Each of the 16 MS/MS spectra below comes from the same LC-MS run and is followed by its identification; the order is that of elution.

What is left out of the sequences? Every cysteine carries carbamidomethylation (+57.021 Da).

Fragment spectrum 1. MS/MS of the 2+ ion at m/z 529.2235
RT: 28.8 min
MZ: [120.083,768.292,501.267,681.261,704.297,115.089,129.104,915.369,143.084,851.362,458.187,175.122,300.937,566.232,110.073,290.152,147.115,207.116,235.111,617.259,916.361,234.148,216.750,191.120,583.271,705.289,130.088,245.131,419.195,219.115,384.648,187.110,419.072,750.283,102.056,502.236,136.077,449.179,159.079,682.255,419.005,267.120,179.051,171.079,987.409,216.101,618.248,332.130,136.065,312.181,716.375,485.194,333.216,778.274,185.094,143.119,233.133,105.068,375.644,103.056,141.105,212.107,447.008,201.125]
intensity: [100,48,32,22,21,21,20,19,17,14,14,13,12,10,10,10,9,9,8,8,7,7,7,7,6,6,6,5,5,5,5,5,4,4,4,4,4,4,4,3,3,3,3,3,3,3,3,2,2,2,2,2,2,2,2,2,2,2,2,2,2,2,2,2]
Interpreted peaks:
120.083  imm. F
768.292  b7+
681.261  y5+
704.297  y6-CH4SO+
115.089  a2+
915.369  y7+
143.084  b2+
851.362  y7-CH4SO+
458.187  y7++
175.122  y1+
566.232  y4+
290.152  b3+
207.116  int FS-CO
235.111  int FS
617.259  y5-CH4SO+
191.120  int AF-CO
419.195  y3+
219.115  int AF
384.648  y6++
750.283  b7-H2O+
102.056  imm. E
502.236  y4-CH4SO+
449.179  y7-H2O++
332.130  y5-H2O++
485.194  y8-NH3++
375.644  y6-H2O++
Ranking: {"AAFSDM(+15.99)EDR": 0.99}
Mods: oxidation on M6
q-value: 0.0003
Taxon: Carnobacterium divergens

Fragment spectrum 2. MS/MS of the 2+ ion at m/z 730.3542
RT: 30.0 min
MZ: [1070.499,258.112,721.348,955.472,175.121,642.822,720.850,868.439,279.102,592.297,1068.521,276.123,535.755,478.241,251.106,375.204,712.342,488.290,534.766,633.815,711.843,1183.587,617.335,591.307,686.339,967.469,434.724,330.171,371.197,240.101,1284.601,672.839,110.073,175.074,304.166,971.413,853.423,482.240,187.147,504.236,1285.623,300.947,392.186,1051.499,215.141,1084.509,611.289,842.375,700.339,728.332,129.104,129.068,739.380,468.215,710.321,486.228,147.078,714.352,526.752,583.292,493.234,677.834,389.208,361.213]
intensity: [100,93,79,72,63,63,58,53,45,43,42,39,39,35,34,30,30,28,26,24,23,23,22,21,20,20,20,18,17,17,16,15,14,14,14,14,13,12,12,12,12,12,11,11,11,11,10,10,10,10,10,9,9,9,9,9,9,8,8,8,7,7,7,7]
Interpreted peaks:
721.348  p-H2O++
175.121  y1+
279.102  b2+
1068.521  y9+
251.106  a2+
534.766  y9++
591.307  y10++
967.469  y8+
672.839  y11++
853.423  y7+
482.240  y4+
392.186  b3+
1051.499  y9-NH3+
611.289  y5+
739.380  y6+
493.234  b4+
Ranking: {"DYITNNKESGYR": 0.99}
Mods: none
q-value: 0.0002

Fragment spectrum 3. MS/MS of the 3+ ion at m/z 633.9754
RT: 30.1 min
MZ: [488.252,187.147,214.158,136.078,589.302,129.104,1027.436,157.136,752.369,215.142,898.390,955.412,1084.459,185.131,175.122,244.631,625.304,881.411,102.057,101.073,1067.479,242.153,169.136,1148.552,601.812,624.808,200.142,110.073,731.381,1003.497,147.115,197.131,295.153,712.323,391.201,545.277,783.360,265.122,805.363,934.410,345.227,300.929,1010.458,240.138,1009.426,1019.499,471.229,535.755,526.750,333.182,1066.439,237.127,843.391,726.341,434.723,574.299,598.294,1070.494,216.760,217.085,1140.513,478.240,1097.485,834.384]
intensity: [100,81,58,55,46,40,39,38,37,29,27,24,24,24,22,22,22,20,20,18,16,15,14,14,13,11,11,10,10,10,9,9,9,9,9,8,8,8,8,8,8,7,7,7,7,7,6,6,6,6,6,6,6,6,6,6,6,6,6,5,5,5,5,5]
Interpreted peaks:
488.252  y4+
187.147  a2+
136.078  imm. Y
589.302  y5+
752.369  y6+
215.142  b2+
175.122  y1+
244.631  y4++
881.411  y7+
102.057  imm. E
1148.552  b10+
197.131  b2-H2O+
295.153  y5++
391.201  y3+
265.122  int YT
1010.458  y8+
1019.499  b9+
471.229  y4-NH3+
237.127  int YT-CO
843.391  y14++
217.085  int SE
1097.485  y9+
834.384  y14-H2O++
Ranking: {"TIEKETTSEEYTPSER": 0.99}
Mods: none
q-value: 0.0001
Taxon: Carnobacterium divergens

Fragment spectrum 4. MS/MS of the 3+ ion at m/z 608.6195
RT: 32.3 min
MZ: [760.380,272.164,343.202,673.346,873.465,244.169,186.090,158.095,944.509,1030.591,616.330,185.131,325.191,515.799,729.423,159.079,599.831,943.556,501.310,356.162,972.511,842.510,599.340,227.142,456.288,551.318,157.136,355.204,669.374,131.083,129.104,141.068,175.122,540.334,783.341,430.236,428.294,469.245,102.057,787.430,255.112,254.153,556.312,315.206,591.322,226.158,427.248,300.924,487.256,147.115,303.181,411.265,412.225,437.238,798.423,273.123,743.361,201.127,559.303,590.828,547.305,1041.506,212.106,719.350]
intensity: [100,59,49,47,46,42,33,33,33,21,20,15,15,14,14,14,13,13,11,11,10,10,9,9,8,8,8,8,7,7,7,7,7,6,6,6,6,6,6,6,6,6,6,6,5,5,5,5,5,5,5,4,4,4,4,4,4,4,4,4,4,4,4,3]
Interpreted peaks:
669.374  b6+
129.104  y1-H2O+
540.334  b5+
783.341  y6+
102.057  imm. E
427.248  b4+
147.115  y1+
798.423  b7+
1041.506  b9+
719.350  y6-CH4SO+
Ranking: {"RGVNLEEQDPNYDM(+15.99)K": 0.90}
Mods: oxidation on M14
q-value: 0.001

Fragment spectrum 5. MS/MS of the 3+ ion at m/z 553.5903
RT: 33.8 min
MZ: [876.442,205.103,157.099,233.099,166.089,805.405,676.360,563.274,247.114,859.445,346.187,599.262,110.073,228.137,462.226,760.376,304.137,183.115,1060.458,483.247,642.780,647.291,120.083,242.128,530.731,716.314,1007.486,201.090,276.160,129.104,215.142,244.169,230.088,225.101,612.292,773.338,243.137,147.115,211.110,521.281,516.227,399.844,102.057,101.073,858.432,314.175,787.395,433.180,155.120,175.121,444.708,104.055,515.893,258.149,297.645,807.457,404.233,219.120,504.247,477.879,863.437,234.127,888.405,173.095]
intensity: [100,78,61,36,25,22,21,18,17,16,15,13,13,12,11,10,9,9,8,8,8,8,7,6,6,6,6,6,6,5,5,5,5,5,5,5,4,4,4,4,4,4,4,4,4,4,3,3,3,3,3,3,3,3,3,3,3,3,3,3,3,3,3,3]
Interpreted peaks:
346.187  y3+
599.262  y10++
110.073  imm. H
228.137  b2+
1060.458  y9+
483.247  y4+
642.780  y11++
120.083  imm. F
242.128  y4++
530.731  y9++
716.314  y12++
612.292  y5+
773.338  y13++
211.110  b2-NH3+
516.227  y13+++ isotope
102.057  imm. E
175.121  y1+
444.708  y7++
515.893  y13+++
297.645  y5-H2O++
477.879  y12+++
888.405  y7+
Ranking: {"LNFSHGDFEEHGNR": 0.99}
Mods: none
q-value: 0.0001
Taxon: Carnobacterium divergens

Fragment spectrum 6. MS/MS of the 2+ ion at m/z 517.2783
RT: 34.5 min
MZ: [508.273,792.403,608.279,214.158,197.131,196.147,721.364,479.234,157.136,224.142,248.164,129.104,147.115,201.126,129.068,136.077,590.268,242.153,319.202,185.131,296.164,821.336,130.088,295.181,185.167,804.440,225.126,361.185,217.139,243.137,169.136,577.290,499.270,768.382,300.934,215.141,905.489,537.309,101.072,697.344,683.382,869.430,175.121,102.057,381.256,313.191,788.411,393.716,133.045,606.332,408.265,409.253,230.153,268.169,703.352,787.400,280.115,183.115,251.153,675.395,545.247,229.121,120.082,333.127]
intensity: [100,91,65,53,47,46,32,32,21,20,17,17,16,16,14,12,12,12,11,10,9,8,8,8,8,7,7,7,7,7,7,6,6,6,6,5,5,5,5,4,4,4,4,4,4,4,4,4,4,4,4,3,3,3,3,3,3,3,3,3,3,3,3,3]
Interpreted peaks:
508.273  p-H2O++
792.403  y7+
608.279  y5+
214.158  a2+
721.364  y6+
479.234  y4+
157.136  int IA-CO
224.142  b2-H2O+
248.164  y2+
129.104  y1-H2O+
147.115  y1+
590.268  y5-H2O+
242.153  b2+
319.202  y3+
185.131  int IA
296.164  b3-NH3+
130.088  y1-NH3+
295.181  b3-H2O+
225.126  b2-NH3+
361.185  y6++
243.137  int LE
768.382  b7-H2O+
215.141  int LE-CO
905.489  y8+
537.309  b5-H2O+
101.072  a1+
697.344  b6-H2O+
869.430  b8-H2O+
102.057  imm. E
313.191  b3+
133.045  imm. C(cam)
408.265  b4-H2O+
409.253  b4-NH3+
230.153  y2-H2O+
703.352  y6-H2O+
333.127  int CAT
Ranking: {"QIALECATK": 0.99}
Mods: only the fixed ones
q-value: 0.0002

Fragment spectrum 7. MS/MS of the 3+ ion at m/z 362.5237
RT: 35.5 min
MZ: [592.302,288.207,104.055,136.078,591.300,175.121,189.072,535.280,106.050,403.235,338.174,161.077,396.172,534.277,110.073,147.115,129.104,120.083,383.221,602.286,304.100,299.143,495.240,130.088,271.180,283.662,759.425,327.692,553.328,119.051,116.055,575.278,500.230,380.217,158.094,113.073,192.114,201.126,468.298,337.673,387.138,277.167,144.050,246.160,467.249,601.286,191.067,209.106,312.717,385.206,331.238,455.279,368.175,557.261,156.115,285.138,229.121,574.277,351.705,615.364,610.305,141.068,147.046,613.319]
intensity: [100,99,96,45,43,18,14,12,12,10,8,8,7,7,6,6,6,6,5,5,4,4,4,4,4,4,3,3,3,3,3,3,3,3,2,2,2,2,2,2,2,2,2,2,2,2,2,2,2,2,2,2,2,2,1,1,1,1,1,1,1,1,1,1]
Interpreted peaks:
136.078  imm. Y
110.073  imm. H
147.115  y1+
129.104  y1-H2O+
120.083  imm. F
299.143  a2+
130.088  y1-NH3+
759.425  y7+
380.217  y7++
468.298  y4+
331.238  y3+
351.705  y6++
615.364  y5+
Ranking: {"YYGSFHALK": 0.90}
Mods: none
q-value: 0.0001

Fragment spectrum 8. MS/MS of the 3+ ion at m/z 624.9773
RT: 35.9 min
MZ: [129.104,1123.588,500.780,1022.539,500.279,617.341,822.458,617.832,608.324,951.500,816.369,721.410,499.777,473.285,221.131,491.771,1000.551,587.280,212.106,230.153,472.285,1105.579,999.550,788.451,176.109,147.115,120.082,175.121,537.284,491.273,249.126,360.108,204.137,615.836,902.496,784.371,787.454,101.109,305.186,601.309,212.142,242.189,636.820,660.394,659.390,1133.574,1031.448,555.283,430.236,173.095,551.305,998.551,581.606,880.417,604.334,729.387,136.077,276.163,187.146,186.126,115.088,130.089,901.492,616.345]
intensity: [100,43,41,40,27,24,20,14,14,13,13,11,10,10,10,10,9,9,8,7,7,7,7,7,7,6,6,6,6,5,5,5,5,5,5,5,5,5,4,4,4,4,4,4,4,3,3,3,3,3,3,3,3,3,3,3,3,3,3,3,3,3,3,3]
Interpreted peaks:
129.104  y1-H2O+
816.369  y14++
587.280  y15+++
147.115  y1+
204.137  y2+
784.371  y14-CH4SO++
101.109  imm. K
305.186  y3+
242.189  b2+
636.820  y11++
1031.448  y9+
555.283  y5+
880.417  y15++
136.077  imm. Y
186.126  y2-H2O+
130.089  y1-NH3+
Ranking: {"IKDEDLKDVM(+15.99)DSYTGK": 0.90}
Mods: oxidation on M10
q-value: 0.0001
Taxon: Carnobacterium divergens

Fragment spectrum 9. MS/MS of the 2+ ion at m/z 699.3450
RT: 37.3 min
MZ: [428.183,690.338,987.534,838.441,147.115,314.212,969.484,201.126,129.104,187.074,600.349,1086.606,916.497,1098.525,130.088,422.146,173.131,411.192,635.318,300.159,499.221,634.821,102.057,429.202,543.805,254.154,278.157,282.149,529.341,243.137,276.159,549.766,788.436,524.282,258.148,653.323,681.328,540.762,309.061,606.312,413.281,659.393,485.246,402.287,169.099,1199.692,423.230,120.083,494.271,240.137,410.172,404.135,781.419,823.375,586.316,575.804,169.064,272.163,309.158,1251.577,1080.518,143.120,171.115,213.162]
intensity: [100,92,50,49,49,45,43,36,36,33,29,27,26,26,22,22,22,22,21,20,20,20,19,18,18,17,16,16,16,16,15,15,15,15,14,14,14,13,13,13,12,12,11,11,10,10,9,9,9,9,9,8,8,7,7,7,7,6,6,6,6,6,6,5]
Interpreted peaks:
690.338  p-H2O++
838.441  y7+
147.115  y1+
969.484  y8+
129.104  y1-H2O+
187.074  b2+
1098.525  y9+
130.088  y1-NH3+
411.192  b4-H2O+
635.318  y5-H2O+
300.159  b3+
634.821  y11++
102.057  a1+
429.202  b4+
282.149  b3-H2O+
243.137  int LE
276.159  y2+
549.766  y9++
524.282  y4+
258.148  y2-H2O+
653.323  y5+
540.762  y9-H2O++
606.312  y10++
485.246  y8++
423.230  y3+
120.083  imm. F
781.419  y6+
169.064  b2-H2O+
272.163  a3+
1251.577  b11+
1080.518  y9-H2O+
143.120  int GL-CO
171.115  int GL
Ranking: {"EGLEMGKETFEK": 0.99}
Mods: none
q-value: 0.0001
Taxon: Carnobacterium divergens

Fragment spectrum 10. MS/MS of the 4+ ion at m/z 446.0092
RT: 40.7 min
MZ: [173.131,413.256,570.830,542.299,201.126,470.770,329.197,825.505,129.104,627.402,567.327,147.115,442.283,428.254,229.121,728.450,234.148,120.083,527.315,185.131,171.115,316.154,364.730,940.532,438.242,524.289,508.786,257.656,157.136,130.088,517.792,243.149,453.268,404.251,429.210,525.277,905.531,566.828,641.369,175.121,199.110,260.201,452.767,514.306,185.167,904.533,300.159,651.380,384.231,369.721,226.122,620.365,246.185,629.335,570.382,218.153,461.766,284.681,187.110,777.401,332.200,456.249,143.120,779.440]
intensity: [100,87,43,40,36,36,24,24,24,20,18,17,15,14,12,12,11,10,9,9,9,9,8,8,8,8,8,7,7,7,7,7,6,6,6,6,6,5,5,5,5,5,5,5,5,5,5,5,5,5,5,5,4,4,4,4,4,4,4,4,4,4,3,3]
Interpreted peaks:
173.131  int SI-CO
413.256  y8++
570.830  y11++
542.299  b5+
201.126  int SI
470.770  y9++
329.197  y3+
825.505  y8+
627.402  y6+
442.283  y4+
428.254  int KEGL
229.121  int ID
728.450  y7+
527.315  y10++
171.115  int GL
316.154  int SID
364.730  y7++
940.532  y9+
524.289  b5-H2O+
243.149  b2+
404.251  y8-H2O++
525.277  b5-NH3+
641.369  b6+
175.121  y1+
199.110  int PT
514.306  a5+
300.159  int EGL
384.231  int PTGK
226.122  b2-NH3+
620.365  y12++
570.382  y5+
461.766  y9-H2O++
187.110  int VS
143.120  int GL-CO
Ranking: {"NKEGLVSIDPTGKLPGR": 0.99}
Mods: none
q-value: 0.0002

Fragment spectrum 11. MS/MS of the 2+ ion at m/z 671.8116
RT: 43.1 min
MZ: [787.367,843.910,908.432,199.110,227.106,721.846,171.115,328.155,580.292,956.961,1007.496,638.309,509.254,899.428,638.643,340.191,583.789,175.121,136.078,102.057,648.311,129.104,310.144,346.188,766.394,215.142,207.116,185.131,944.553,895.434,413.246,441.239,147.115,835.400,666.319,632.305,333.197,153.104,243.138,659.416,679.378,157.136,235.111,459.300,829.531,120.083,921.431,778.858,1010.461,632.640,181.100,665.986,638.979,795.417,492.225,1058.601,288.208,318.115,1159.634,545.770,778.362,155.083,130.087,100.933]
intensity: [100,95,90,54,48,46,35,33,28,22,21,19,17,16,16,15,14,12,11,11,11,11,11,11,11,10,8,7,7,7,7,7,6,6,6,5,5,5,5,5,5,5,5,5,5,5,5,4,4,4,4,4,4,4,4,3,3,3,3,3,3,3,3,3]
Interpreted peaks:
1007.496  y8+
136.078  imm. Y
147.115  y1+
333.197  y2+
795.417  y6+
318.115  b3-H2O+
778.362  y6-NH3+
130.087  y1-NH3+
Ranking: {"STM(+15.99)PDGLYEWK": 0.90}
Mods: oxidation on M3
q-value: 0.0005

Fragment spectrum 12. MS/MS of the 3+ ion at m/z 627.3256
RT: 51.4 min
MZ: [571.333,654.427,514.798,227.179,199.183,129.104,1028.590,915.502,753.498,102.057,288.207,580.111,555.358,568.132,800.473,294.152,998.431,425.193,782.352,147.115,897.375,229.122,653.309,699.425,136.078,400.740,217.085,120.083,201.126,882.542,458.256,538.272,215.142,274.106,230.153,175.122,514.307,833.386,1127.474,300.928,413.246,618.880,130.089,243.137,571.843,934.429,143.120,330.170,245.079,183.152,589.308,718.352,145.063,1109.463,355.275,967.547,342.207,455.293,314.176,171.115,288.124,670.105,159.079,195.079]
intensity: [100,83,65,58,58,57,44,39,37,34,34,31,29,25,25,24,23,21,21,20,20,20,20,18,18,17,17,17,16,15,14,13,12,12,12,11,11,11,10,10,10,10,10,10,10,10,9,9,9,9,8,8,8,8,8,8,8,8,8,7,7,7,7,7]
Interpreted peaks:
654.427  b6+
129.104  y1-H2O+
753.498  b7+
102.057  imm. E
555.358  b5+
294.152  y2+
998.431  y8+
425.193  y3+
782.352  y6+
147.115  y1+
897.375  y7+
653.309  y5+
882.542  b8+
230.153  y2-CH4SO+
833.386  y7-CH4SO+
1127.474  y9+
413.246  int IEAV
130.089  y1-NH3+
934.429  y8-CH4SO+
330.170  int VET
589.308  y5-CH4SO+
718.352  y6-CH4SO+
1109.463  y9-H2O+
355.275  b3+
314.176  int IEA
Ranking: {"KLIEAVVETDEDLMM(+15.99)K": 0.95}
Mods: oxidation on M15
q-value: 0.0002
Taxon: Carnobacterium divergens

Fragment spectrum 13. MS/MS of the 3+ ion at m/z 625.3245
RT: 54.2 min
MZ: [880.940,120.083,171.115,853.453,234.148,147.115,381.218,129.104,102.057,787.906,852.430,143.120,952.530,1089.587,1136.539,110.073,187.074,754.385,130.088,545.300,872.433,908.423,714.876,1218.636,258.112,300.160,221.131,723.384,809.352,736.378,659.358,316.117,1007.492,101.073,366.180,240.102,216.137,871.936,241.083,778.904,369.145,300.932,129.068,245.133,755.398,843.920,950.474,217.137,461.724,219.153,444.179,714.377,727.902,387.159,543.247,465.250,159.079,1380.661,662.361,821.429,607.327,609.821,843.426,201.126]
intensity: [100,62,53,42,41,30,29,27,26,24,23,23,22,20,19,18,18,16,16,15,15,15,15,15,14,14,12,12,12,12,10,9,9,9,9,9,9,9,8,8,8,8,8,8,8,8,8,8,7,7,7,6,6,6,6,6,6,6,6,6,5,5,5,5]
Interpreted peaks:
880.940  y15++
120.083  imm. F
171.115  b2+
853.453  y7+
234.148  y2+
147.115  y1+
381.218  y3+
129.104  y1-H2O+
102.057  imm. E
787.906  y13++
852.430  y14++
143.120  a2+
952.530  y8+
1089.587  y9+
110.073  imm. H
187.074  int GE
754.385  y6+
130.088  y1-NH3+
545.300  y9++
872.433  y15-NH3++
714.876  y12-NH3++
1218.636  y10+
258.112  int EQ
300.160  b3+
723.384  y12++
736.378  y6-H2O+
659.358  y11++
316.117  int GEE
101.073  imm. Q
366.180  int VEH
240.102  int EQ-H2O
216.137  y2-H2O+
871.936  y15-H2O++
778.904  y13-H2O++
369.145  int EEQ-H2O
245.133  int PF
843.920  y14-NH3++
217.137  int PF-CO
461.724  b8++
444.179  int GEEQ
714.377  y12-H2O++
387.159  int EEQ
465.250  int VEHV
159.079  int GE-CO
607.327  y5-H2O+
609.821  y10++
843.426  y14-H2O++
Ranking: {"LGEEQVEHVVEPFFSK": 0.99}
Mods: none
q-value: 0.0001

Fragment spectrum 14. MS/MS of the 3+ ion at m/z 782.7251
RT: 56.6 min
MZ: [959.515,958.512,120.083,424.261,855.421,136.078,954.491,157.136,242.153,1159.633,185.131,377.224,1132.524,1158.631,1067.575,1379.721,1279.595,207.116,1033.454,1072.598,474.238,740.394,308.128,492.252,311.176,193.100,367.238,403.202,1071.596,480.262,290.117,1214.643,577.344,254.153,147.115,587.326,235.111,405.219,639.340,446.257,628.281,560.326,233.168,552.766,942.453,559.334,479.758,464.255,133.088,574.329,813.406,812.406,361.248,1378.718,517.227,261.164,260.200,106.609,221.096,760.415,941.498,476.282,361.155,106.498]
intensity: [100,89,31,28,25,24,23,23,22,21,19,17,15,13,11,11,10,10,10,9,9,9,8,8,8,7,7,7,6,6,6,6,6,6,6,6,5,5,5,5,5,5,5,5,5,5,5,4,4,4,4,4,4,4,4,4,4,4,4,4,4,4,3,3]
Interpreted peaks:
120.083  imm. F
855.421  y7+
136.078  imm. Y
954.491  y8+
1132.524  b10+
1067.575  y9+
1279.595  b11+
207.116  a2+
1033.454  b9+
740.394  y6+
1214.643  y10+
147.115  y1+
235.111  b2+
639.340  y5+
361.248  y3+
517.227  b9++
260.200  y2+
476.282  y4+
Ranking: {"AYALTHTDCVFLVDTYDTLK": 0.99}
Mods: only the fixed ones
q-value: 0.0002

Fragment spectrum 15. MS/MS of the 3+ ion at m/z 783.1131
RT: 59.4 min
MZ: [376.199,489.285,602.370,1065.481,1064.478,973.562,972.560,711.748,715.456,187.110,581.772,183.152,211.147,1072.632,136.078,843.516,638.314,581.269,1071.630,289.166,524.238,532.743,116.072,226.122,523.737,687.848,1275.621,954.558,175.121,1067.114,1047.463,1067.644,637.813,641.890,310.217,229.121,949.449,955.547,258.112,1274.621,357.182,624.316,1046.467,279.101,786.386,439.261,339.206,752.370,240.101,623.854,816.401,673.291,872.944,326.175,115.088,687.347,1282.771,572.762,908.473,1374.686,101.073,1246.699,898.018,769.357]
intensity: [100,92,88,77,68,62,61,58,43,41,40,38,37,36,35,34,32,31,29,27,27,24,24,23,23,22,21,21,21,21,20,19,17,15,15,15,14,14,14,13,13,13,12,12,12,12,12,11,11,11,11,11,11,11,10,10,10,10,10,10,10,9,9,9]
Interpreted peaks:
711.748  y18+++
187.110  a2+
954.558  y16++
175.121  y1+
1067.114  y18++
623.854  y10++
908.473  y7+
101.073  imm. Q
1246.699  y10+
898.018  y15++
Ranking: {"DVPQLIQHGLPLKEAFLWSR": 0.90}
Mods: none
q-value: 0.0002
Taxon: Carnobacterium divergens
Further peaks fit a co-eluting peptide: QSERGDIYDPLVEQLLLSNR, 3+, precursor 782.42. Ions: y2+ 289.166, y3+ 376.199, y4+ 489.285, y5+ 602.370, y6+ 715.456, b7+ 786.386, y7+ 843.516, b8+ 949.449, y8+ 972.560, b9+ 1064.478, y9+ 1071.630, b11+ 1274.621

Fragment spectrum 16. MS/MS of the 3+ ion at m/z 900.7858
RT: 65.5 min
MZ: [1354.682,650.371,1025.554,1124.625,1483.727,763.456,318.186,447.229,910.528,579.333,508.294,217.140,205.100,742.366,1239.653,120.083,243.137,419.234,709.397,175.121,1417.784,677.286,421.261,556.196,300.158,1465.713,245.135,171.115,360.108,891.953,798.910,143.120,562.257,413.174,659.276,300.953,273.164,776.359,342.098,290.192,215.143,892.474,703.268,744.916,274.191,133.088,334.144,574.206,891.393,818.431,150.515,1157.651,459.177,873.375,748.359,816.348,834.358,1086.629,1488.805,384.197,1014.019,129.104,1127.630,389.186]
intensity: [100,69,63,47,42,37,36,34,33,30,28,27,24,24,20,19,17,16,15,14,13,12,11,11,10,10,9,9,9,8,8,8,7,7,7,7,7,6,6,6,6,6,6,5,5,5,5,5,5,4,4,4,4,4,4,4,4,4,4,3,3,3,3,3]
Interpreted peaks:
579.333  y10++
217.140  a2+
120.083  imm. F
709.397  y12++
1417.784  y12+
245.135  b2+
744.916  y13++
818.431  y14++
1157.651  y10+
1488.805  y13+
1014.019  y17++
129.104  y1-H2O+
Ranking: {"MIENWDEFFAPYQQAVDELKVK": 0.90}
Mods: none
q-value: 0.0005

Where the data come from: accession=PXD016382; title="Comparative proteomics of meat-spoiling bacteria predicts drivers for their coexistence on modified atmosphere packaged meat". Sample details: material: bacterial cells; medium: meat simulation medium; time: exponential growth phase. Enzyme used for proteolysis: trypsin. The spectra come from Q Exactive HF-X, and fragmentation was by HCD.